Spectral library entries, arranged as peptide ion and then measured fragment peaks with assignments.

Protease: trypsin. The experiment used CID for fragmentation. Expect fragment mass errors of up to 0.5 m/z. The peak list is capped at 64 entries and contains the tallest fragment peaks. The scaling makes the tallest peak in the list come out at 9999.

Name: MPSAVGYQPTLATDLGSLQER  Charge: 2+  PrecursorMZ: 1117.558
1400.78: 9999 = y(13);
1401.79: 6840 = y(13)+i;
1748.91: 2268 = y(16);
1089.56: 2154 = y(10);
834.35: 2140 = b(8);
802.52: 1898 = y(7);
1528.83: 1889 = y(14);
1749.86: 1747 = y(16)+i;
1018.58: 1476 = y(9);
1529.90: 1357 = y(14)+i;
917.53: 1142 = y(8);
1511.77: 1063 = y(14)-NH3;
1100.28: 1055;
689.38: 1049 = y(6);
1090.56: 1037 = y(10)+i;
1402.83: 912;
816.33: 806 = b(8)-H2O;
1691.86: 762 = y(15);
1019.61: 708 = y(9)+i;
1383.81: 637 = y(13)-NH3;
1432.77: 622 = b(14);
1202.71: 596 = y(11);
1382.88: 576 = y(13)-H2O;
1303.82: 568 = y(12);
1512.79: 561 = y(14)-NH3+i;
706.41: 539 = b(7);
1217.63: 477;
1052.45: 456;
1692.89: 448 = y(15)+i;
758.36: 411;
1849.09: 406;
817.49: 384;
486.13: 379 = b(5);
835.41: 375 = b(8)+i;
1216.62: 373 = b(12);
703.36: 367;
803.43: 366 = y(7)+i;
1546.81: 366;
924.95: 356;
487.17: 331;
1099.38: 316;
688.37: 314 = b(7)-H2O;
630.38: 312;
1203.80: 308 = y(11)+i;
632.45: 305 = y(5);
918.48: 292 = y(8)+i;
1545.93: 277 = b(15);
1510.82: 268 = y(14)-H2O;
1145.70: 250 = b(11);
960.45: 248;
1847.99: 244 = y(17);
678.28: 238 = a(7);
575.38: 234;
1750.85: 230;
1530.97: 228;
1433.78: 226 = b(14)+i;
806.44: 224 = a(8);
545.30: 217 = y(4);
690.40: 217 = y(6)+i;
432.18: 217 = y(3);
1015.46: 216 = b(10)-NH3;
1299.74: 216 = b(13)-H2O;
723.35: 215;
1034.59: 212
Certainty: firm, 99%

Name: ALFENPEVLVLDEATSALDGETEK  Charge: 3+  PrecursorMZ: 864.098
999.73: 9999;
891.71: 8481 = b(17)-H2O²⁺;
1107.82: 8339 = b(21)²⁺;
791.45: 8280 = y(7);
1112.46: 6987 = b(10);
1194.82: 6591;
678.33: 6313 = y(6);
900.58: 6269 = b(8) or b(17)²⁺;
957.20: 5561 = b(18)²⁺;
796.87: 4687;
949.51: 4157 = y(9);
563.35: 3933 = y(5);
852.33: 3462;
1056.81: 3437;
1203.80: 3330 = y(22)²⁺;
1225.59: 3232 = b(11);
1050.65: 3164 = y(10);
575.34: 2802 = b(5);
1121.36: 2795;
846.78: 2724;
1013.48: 2685 = b(9);
771.08: 2350 = b(14)²⁺;
821.40: 2324 = b(15)²⁺;
847.60: 2162;
812.73: 2107;
1015.19: 2093;
1008.68: 2035 = y(19)²⁺;
1043.33: 2013 = b(20)²⁺;
845.74: 1837;
735.43: 1799 = b(13)²⁺;
1113.61: 1798 = b(10)+i;
377.26: 1683 = y(3);
1014.42: 1451 = b(9)+i;
1185.72: 1345;
803.43: 1337;
788.04: 1313;
950.60: 1240 = y(9)+i;
901.56: 1237;
1102.42: 1217;
679.42: 1201 = y(6)+i;
739.87: 1163 = y(14)²⁺;
822.07: 1128;
1158.29: 1100 = b(22)²⁺;
1187.81: 1090;
844.49: 1055 = y(8)-H2O;
783.52: 1015 = b(7)-H2O;
1222.57: 1000 = b(23)²⁺;
1226.74: 997 = b(11)+i;
882.38: 996;
1195.87: 992;
931.72: 983;
506.31: 975 = y(4);
883.30: 965;
1018.64: 943;
842.46: 941;
1098.11: 932;
1214.07: 912;
801.37: 897 = b(7);
1204.66: 892;
564.44: 891 = y(5)+i;
792.48: 887 = y(7)+i;
660.30: 886 = y(6)-H2O;
742.34: 878;
802.77: 878
Certainty: firm, 99%

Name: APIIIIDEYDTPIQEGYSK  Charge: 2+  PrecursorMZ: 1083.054
921.45: 9999 = y(8);
1022.50: 4282 = y(9);
1137.55: 4121 = y(10);
1300.67: 3801 = y(11);
1544.71: 3632 = y(13);
1657.74: 3100 = y(14);
1244.62: 3059 = b(11);
1545.63: 2793 = y(13)+i;
922.48: 2654 = y(8)+i;
1065.51: 2514;
1143.60: 2396 = b(10);
1028.61: 2146 = b(9);
1301.75: 2138 = y(11)+i;
1658.78: 2114 = y(14)+i;
1429.65: 2080 = y(12);
1245.61: 1991 = b(11)+i;
1138.57: 1808 = y(10)+i;
508.31: 1658 = b(5);
1144.60: 1628 = b(10)+i;
1061.49: 1548;
621.42: 1512 = b(6);
711.38: 1511 = y(6);
1023.53: 1476 = y(9)+i;
1430.70: 1391 = y(12)+i;
1029.50: 1362 = b(9)+i;
865.49: 1272 = b(8);
1226.62: 1105 = b(11)-H2O;
1770.77: 1074 = y(15);
1771.94: 1035 = y(15)+i;
583.21: 953 = y(5);
736.41: 881 = b(7);
915.41: 833;
1027.81: 784;
1411.53: 773;
694.43: 756 = y(6)-NH3;
1454.71: 747 = b(13);
1552.71: 724;
1119.43: 715;
1711.86: 710 = b(15);
1066.40: 709;
1064.37: 669;
1246.71: 657;
800.41: 644;
614.42: 635;
1047.36: 632;
942.74: 631 = y(16)²⁺;
1145.66: 614;
1120.62: 595;
1170.76: 592;
1024.61: 583;
1283.53: 571 = y(11)-NH3;
904.53: 558 = y(8)-NH3;
1455.85: 554 = b(13)+i;
395.28: 533 = b(4);
984.58: 519;
916.58: 516;
718.49: 510 = b(7)-H2O;
1004.83: 510;
866.47: 510 = b(8)+i;
952.63: 505;
846.22: 480;
1712.88: 470 = b(15)+i;
1019.60: 461;
480.39: 458 = a(5)
Certainty: firm, 99%